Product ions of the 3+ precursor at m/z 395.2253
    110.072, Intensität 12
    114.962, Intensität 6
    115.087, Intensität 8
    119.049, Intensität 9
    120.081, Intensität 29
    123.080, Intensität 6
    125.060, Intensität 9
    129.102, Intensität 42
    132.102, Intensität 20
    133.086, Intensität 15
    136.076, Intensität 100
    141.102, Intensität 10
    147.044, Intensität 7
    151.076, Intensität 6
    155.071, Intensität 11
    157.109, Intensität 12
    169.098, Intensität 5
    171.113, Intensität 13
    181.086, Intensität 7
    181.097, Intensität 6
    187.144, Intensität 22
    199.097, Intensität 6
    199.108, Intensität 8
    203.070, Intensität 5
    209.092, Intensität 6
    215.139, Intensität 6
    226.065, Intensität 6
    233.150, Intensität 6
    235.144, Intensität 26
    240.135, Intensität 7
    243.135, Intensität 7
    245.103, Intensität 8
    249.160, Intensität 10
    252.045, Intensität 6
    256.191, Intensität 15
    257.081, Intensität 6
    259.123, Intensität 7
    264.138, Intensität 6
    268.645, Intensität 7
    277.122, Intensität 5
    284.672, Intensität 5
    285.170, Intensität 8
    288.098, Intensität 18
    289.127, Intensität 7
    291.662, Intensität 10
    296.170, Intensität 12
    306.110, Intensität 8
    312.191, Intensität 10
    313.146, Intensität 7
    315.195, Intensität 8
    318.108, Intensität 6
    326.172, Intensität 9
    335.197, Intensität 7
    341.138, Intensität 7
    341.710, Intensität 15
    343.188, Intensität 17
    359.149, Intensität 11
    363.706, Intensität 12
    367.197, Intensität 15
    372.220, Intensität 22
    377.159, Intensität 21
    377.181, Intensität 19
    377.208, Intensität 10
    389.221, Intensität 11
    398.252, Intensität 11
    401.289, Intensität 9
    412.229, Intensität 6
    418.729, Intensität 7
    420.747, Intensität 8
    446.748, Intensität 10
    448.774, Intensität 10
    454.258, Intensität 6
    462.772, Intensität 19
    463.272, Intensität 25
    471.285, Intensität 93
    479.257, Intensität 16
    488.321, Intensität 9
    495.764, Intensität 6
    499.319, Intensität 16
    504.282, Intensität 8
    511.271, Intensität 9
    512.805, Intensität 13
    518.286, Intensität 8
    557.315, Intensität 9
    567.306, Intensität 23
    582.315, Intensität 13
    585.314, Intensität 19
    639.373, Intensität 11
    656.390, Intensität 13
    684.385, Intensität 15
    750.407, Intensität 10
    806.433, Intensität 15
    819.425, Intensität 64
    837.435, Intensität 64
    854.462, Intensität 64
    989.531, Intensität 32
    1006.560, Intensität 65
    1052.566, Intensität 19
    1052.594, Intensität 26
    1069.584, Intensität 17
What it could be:
#1 RWKPASQPTI - high, 99%
Formula: C54H86N16O14
Calculated monoisotopic mass: 1182.6509 Da
Intensity explained: 23%
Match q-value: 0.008
Neutral mass: 1182.654 Da
Peaks accounted for: y1 (132.102), y2-H2O (215.139), y2 (233.150), b4²⁺ (284.672), y3-H2O (312.191), a2 (315.195), b2 (343.188), b6²⁺ (363.706), prec-H2O³⁺ (389.221), b7-H2O²⁺ (418.729), b3-NH3 (454.258), b3 (471.285), b5 (639.373), b7-NH3 (837.435), b7 (854.462), b9 (1052.566)

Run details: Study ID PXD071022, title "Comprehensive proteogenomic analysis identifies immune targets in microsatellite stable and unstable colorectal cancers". Taxonomy: Homo sapiens. Sample details: material: primary tumor tissue (large intestine); clinical group: colorectal adenocarcinoma; extract: HLA class I peptides (W6/32 immunoprecipitation). Keep in mind that nobody digested this sample with a protease before measuring it. For these measurements the instrument was Orbitrap Ascend.